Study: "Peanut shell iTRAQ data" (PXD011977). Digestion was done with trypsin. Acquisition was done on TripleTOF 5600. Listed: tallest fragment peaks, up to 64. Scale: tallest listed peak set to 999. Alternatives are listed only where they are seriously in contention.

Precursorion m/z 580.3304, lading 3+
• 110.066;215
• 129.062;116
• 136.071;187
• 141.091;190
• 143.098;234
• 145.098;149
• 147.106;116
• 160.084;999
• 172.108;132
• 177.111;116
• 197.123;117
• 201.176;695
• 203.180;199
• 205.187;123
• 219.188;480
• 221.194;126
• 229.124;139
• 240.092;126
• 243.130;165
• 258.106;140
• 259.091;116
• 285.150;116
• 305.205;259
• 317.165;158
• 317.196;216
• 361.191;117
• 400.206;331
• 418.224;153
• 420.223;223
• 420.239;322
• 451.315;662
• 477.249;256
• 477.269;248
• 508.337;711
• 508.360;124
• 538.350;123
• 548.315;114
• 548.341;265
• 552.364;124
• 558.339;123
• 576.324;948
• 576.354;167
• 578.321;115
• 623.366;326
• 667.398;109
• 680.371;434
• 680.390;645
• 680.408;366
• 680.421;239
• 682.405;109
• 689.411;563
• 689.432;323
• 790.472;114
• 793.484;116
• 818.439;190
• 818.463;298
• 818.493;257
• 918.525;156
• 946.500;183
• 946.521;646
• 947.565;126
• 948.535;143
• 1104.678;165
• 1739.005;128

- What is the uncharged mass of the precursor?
  A neutral mass of 1737.969 Da follows from (m/z − 1.00728) × 3.

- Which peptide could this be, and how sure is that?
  {"(+304.21)-DGVLEQIGN(+0.98)GK(+304.21)": "very strong"}

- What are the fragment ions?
  420.24 (b1) | 451.32 (y1) | 477.27 (b2) | 508.34 (y2) | 548.34 (a3) | 576.32 (b3) | 623.37 (y3) | 680.39 (y4) | 689.41 (b4) | 793.48 (y5) | 818.46 (b5) | 918.53 (a6) | 946.52 (b6)